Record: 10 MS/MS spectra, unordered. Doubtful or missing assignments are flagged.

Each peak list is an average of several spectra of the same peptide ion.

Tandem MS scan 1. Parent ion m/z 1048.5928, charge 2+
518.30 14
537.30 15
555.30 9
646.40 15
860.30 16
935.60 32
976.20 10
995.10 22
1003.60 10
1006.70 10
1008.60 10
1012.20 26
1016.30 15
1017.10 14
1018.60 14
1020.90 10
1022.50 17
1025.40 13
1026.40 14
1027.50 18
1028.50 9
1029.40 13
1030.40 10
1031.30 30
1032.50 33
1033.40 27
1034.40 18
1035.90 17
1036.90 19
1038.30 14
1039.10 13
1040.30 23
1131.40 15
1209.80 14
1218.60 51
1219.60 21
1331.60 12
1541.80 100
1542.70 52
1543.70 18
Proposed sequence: LLGASLPLLSDEQLQLVMR
Estimated probability: 99%
Lower-ranked matches: none found
Backbone bonds with an ion: 7 of 18 | Residues the ladder does not order: G3-L6, P7-L8, S10-E12, Q13-L14, L16-R19
Annotated peaks: 518.30 y4, 646.40 y5 +Q, 1218.60 y10, 1331.60 y11 +L, 1541.80 y13 +PL, 935.60 y17^2, 555.30 b6, 1209.80 b12, 537.30 b6-18, 1219.60 y10 13C, 1542.70 y13 13C

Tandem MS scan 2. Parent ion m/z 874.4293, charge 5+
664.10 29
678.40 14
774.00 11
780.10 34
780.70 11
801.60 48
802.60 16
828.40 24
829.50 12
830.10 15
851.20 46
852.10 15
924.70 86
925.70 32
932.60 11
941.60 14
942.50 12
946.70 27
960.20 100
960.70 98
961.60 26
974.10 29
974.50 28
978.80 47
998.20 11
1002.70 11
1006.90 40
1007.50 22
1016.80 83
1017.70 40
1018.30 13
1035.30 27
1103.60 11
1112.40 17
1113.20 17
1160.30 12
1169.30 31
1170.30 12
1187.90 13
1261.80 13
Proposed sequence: MTILQNYFEQNRDEVLDNLLAFVC[+57.0215]DIRPEIHENYR
Estimated probability: 90%
Lower-ranked matches: none found
Backbone bonds with an ion: 8 of 34 | Residues the ladder does not order: M1-V15, D17-L19, L20-A21, C24-D25, I26-P28, E29-R35
Annotated peaks: 960.70 y7, 664.10 y10^2 +IRP, 801.60 y12^2 +C[+57.0215]D, 851.20 y13^2 +V, 924.70 y14^2 +F, 1016.80 y16^2 +LA, 1187.90 y19^2 +DNL, 830.10 y20^3 +L, 941.60 b15^2, 998.20 b16^2 +L, 1169.30 b19^2 +DNL, 1103.60 b18-18^2, 1160.30 b19-18^2, 1112.40 b18^2 or a9, 961.60 y7 13C

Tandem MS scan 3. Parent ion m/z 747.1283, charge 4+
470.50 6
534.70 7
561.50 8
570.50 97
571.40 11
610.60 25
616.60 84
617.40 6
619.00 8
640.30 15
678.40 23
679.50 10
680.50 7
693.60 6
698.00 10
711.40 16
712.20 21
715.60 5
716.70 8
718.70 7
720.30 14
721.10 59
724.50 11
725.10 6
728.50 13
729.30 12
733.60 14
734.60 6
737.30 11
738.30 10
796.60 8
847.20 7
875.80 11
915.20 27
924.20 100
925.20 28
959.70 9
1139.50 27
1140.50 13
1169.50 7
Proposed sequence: KVTHGSEEAEAPGTASSAAEGPKDPPVLPR
Estimated probability: 90%
Lower-ranked matches: none found
Backbone bonds with an ion: 7 of 29 | Residues the ladder does not order: K1-A9, G13-T14, S16-D24, P25-R30
Annotated peaks: 678.40 y6, 796.60 y16^2, 875.80 y18^2 +GT, 924.20 y19^2 +P, 616.60 y19^3, 959.70 y20^2 +A, 640.30 y20^3, 470.50 b9^2, 534.70 b10^2 +E, 1139.50 b11 +A, 570.50 b11^2, 619.00 b12^2 +P, 698.00 b14^2 +GT, 733.60 b15^2 +A, 915.20 y19-18^2, 724.50 b15-18^2, 711.40 a7, 679.50 y6 13C, 1140.50 b11 13C

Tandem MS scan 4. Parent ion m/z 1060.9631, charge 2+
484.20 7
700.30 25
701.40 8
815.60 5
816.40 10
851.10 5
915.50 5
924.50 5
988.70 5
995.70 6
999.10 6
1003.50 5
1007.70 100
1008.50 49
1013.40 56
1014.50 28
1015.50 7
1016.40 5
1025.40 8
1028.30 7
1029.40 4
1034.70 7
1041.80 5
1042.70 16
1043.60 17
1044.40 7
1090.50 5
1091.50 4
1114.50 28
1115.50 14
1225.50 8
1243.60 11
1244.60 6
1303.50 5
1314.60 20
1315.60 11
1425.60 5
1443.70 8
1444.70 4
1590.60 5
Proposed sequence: IC[+57.0215]EQFEAETPTDSEATHR
Estimated probability: 99%
Lower-ranked matches: none found
Backbone bonds with an ion: 10 of 17 | Residues the ladder does not order: I1-C2, E3-Q4, P10-T11, S13-E14, A15-R18
Annotated peaks: 484.20 y4, 700.30 y6 +SE, 815.60 y7 +D, 1013.40 y9 +PT, 1114.50 y10 +T, 1243.60 y11 +E, 1314.60 y12 +A, 1443.70 y13 +E, 1590.60 y14 +F, 924.50 y16^2 +EQ, 1007.70 b8, 1225.50 y11-18, 1425.60 y13-18, 915.50 y16-18^2, 1090.50 b9-18, 701.40 y6 13C, 1014.50 y9 13C, 1115.50 y10 13C, 1244.60 y11 13C, 1315.60 y12 13C, 1444.70 y13 13C

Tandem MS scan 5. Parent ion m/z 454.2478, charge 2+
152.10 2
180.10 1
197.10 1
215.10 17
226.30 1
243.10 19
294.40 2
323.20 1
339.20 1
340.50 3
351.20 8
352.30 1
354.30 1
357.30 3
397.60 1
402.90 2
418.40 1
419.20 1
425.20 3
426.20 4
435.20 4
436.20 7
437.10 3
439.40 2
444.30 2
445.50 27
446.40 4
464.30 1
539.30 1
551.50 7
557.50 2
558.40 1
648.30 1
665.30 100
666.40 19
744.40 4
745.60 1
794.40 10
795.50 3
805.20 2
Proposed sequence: LENSLGFK
Estimated probability: 99%
Lower-ranked matches: none found
Backbone bonds with an ion: 4 of 7 | Residues the ladder does not order: S4-L5, G6-K8
Annotated peaks: 351.20 y3 +GFK, 551.50 y5 +SL, 665.30 y6 +N, 794.40 y7 +E, 243.10 b2 +LE, 357.30 b3 +N, 557.50 b5 +SL, 426.20 b4-18, 744.40 b7-17, 215.10 a2, 445.50 prec-18^2, 352.30 y3 13C, 558.40 b5 13C, 666.40 y6 13C, 745.60 b7-17 13C, 795.50 y7 13C

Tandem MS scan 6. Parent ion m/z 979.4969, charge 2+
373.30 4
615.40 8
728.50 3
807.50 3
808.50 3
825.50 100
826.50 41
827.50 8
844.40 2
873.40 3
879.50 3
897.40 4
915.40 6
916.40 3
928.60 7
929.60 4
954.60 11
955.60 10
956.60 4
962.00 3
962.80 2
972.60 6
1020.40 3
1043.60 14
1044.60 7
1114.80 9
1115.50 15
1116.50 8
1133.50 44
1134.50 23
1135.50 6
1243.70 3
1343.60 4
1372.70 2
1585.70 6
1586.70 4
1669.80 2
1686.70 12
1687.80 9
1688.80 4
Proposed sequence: LLETEEEAAFPLGNATPR
Estimated probability: 99%
Lower-ranked matches: none found
Backbone bonds with an ion: 9 of 17 | Residues the ladder does not order: L1-E6, G13-A15, P17-R18
Annotated peaks: 373.30 y3 +TPR, 615.40 y6 +GNA, 728.50 y7 +L, 825.50 y8 +P, 972.60 y9 +F, 1043.60 y10 +A, 1114.80 y11 +A, 1243.70 y12 +E, 844.40 b7, 915.40 b8 +A, 1133.50 b10 +AF, 1343.60 b12 +PL, 1686.70 b16, 807.50 y8-18, 808.50 y8-17, 954.60 y9-18, 897.40 b8-18, 1115.50 b10-18, 1669.80 b16-17, 826.50 y8 13C, 916.40 b8 13C, 1044.60 y10 13C, 1116.50 b10-18 13C, 1134.50 b10 13C, 1687.80 b16 13C

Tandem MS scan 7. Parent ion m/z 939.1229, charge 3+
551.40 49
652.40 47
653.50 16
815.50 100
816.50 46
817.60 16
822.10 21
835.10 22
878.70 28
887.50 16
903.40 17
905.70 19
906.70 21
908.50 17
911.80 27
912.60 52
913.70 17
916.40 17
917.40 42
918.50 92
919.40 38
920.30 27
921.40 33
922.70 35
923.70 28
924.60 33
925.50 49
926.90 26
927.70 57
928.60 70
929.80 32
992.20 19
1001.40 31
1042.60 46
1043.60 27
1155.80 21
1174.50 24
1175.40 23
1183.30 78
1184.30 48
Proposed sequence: LTVHPTPM[+15.9949]SEDC[+57.0215]LYLNIYTPAHAR
Estimated probability: 90%
Lower-ranked matches: none found
Backbone bonds with an ion: 9 of 23 | Residues the ladder does not order: L1-V3, P5-S9, E10-Y14, P20-R24
Annotated peaks: 551.40 y5, 652.40 y6 +T, 815.50 y7 +Y, 928.60 y8 +I, 1042.60 y9 +N, 1155.80 y10 +L, 918.50 y15^2, 1183.30 y20^2, 835.10 y21^3 +H, 887.50 b15^2, 1001.40 b17^2 +NI, 822.10 b14-18^2, 878.70 b15-18^2, 992.20 b17-18^2, 653.50 y6 13C, 816.50 y7 13C, 1043.60 y9 13C

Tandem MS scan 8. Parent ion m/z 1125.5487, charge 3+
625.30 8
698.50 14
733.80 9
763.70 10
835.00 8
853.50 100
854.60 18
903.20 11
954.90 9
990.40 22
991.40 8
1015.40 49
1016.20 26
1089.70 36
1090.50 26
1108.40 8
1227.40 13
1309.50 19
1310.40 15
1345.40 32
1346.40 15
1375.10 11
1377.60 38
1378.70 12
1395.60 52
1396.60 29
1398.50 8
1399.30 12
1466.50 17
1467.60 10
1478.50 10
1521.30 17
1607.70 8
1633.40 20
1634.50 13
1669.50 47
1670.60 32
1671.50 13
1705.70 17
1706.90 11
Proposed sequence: IQDVGLMPMGGM[+15.9949]VPGAVPAAAPAPEAAEEEDLPK
Estimated probability: 45%
Lower-ranked matches: IQDVGLMPM[+15.9949]GGMVPGAVPAAAPAPEAAEEEDLPK (35%); IQDVGLM[+15.9949]PMGGMVPGAVPAAAPAPEAAEEEDLPK (5%)
The fragments leave the site open.
Annotated peaks under the best match: 1227.40 y11, 1395.60 y13 +PA, 698.50 y13^2, 1466.50 y14 +A, 733.80 y14^2, 1705.70 y17 +PAA, 853.50 y17^2, 903.20 y18^2 +V, 1015.40 y21^2 +PGA, 1309.50 y27^2, 1375.10 y28^2 +M, 1345.40 b13, 1669.50 b17, 954.90 b20^2 +PAA, 990.40 b21^2 +A, 1377.60 y13-18, 1346.40 b13 13C, 1378.70 y13-18 13C, 1396.60 y13 13C, 1467.60 y14 13C, 1670.60 b17 13C

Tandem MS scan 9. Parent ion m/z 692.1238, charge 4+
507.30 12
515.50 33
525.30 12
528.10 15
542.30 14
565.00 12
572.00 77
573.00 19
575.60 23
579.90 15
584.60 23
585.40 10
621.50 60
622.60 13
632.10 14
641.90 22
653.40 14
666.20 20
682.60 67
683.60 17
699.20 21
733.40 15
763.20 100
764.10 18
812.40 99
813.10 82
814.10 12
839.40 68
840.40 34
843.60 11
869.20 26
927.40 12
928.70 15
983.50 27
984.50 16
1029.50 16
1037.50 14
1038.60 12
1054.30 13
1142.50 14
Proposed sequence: LIRPEYAWIVQPASGAVSDRPGASPK
Estimated probability: 90%
Lower-ranked matches: none found
Backbone bonds with an ion: 7 of 25 | Residues the ladder does not order: L1-A7, P12-S14, G15-A16, V17-K26
Annotated peaks: 507.30 y10^2, 699.20 y15^2, 763.20 y16^2 +Q, 812.40 y17^2 +V, 869.20 y18^2 +I, 579.90 y18^3, 843.60 b7, 1029.50 b8 +W, 515.50 b8^2, 1142.50 b9 +I, 572.00 b9^2, 621.50 b10^2 +V, 813.10 b14^2

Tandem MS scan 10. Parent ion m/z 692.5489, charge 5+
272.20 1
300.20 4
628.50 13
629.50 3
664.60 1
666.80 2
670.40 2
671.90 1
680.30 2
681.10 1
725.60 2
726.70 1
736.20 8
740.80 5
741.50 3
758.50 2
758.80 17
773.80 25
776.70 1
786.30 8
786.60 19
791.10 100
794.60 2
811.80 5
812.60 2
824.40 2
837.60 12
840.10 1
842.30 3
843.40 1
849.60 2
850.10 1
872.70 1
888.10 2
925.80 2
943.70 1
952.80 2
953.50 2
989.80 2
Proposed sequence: LWEAGKLDLDLPVQHYVPEFPEKEYEGEK
Estimated probability: 90%
Lower-ranked matches: none found
Backbone bonds with an ion: 7 of 28 | Residues the ladder does not order: L1-W2, E3-L7, D8-L9, L11-V13, Q14-Y16, P18-K29
Annotated peaks: 741.50 y12^2, 791.10 y13^2 +V, 670.40 y16^3 +QHY, 773.80 y19^3 +LPV, 811.80 y20^3 +D, 888.10 y22^3 +DL, 300.20 b2 +LW

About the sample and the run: Taxonomy: Rattus norvegicus. Fragment ions were generated by CID. The fragment scans are low resolution (about ±0.5 m/z).